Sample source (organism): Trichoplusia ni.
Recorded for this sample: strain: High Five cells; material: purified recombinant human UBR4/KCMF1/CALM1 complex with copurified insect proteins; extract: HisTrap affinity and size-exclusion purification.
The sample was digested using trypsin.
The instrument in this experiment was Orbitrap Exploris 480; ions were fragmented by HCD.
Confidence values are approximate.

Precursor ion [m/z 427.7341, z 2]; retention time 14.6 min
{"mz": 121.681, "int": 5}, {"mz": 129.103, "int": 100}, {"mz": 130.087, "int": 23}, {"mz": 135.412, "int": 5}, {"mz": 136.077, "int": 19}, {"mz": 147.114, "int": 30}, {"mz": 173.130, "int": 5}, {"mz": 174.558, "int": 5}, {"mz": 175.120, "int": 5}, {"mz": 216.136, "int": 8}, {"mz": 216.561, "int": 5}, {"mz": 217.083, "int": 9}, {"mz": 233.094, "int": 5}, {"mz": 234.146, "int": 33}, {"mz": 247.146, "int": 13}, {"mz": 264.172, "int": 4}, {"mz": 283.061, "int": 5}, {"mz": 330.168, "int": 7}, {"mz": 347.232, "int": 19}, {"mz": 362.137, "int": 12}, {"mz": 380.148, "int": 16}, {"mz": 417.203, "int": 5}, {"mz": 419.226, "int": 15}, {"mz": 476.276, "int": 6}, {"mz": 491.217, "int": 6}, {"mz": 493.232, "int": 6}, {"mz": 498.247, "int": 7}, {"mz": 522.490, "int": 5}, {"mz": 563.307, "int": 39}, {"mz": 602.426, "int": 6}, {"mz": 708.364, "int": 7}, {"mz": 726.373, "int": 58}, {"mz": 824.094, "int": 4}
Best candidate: KYSELSK
How sure: 99%
PTMs: none; Matched intensity: 85%; Bonds covered: 6 of 6; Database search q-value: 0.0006; Protein: Rac GTPase-activating protein 1-like (LOC113498709, A0A7E5W1X3); Location: 101-107; Species: Trichoplusia ni; Neutral mass: 853.454 Da; Order not fixed by the main ion series: none
Peak assignments: y_1 = 147.114; y_2 = 234.146; y_3 = 347.232; y_4 = 476.276; y_5 = 563.307; y_6 = 726.373; b_6 = 708.364; y_1-H2O = 129.103; y_1-NH3 = 130.087; y_2-H2O = 216.136; b_4-NH3 = 491.217; a_2 = 264.172; prec-NH3^2 = 419.226; internal SE = 217.083; internal SEL = 330.168; internal YSE-H2O = 362.137; internal YSE = 380.148; internal SELS = 417.203; internal YSEL = 493.232; immonium Y = 136.077